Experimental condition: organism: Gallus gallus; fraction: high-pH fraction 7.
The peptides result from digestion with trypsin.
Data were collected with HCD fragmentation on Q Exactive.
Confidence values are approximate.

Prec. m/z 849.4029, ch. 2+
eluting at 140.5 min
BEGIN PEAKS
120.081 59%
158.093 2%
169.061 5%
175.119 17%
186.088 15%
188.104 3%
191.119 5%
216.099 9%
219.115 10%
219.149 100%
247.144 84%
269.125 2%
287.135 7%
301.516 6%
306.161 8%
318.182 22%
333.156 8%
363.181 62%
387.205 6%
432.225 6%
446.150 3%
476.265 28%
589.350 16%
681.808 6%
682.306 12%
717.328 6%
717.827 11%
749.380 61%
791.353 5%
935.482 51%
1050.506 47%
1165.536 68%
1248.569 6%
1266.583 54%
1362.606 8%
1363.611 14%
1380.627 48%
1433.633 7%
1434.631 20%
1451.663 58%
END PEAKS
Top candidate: VFANTDDSVC[Carbamidomethyl]LLGMR [almost certain]
Modified residues: carbamidomethylation on C10; Calculated monoisotopic mass: 1696.7913 Da; Share of listed intensity explained: 98%; Bonds covered: 12 of 14; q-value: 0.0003; From protein: ATP-dependent 6-phosphofructokinase (PFKP, A0A8V0XHN0); Protein's organism: Gallus gallus; Precursor neutral mass: 1696.791 Da
Labelled peaks: {"F immonium": 120.081, "y1-NH3": 158.093, "y1": 175.119, "int. AN": 186.088, "int. NT-CO": 188.104, "int. FA-CO": 191.119, "int. NT": 216.099, "int. FA": 219.115, "a2": 219.149, "b2": 247.144, "int. ANT-H2O": 269.125, "int. ANT": 287.135, "y2": 306.161, "b3": 318.182, "int. FAN": 333.156, "y3": 363.181, "int. C[Carbamidomethyl]LL": 387.205, "b4": 432.225, "int. NTDD": 446.150, "y4": 476.265, "y5": 589.350, "y12-H2O²⁺": 681.808, "y12-NH3²⁺": 682.306, "y13-H2O²⁺": 717.328, "y13-NH3²⁺": 717.827, "y6": 749.380, "y14-NH3²⁺": 791.353, "y8": 935.482, "y9": 1050.506, "y10": 1165.536, "y11-H2O": 1248.569, "y11": 1266.583, "y12-H2O": 1362.606, "y12-NH3": 1363.611, "y12": 1380.627, "y13-NH3": 1434.631, "y13": 1451.663}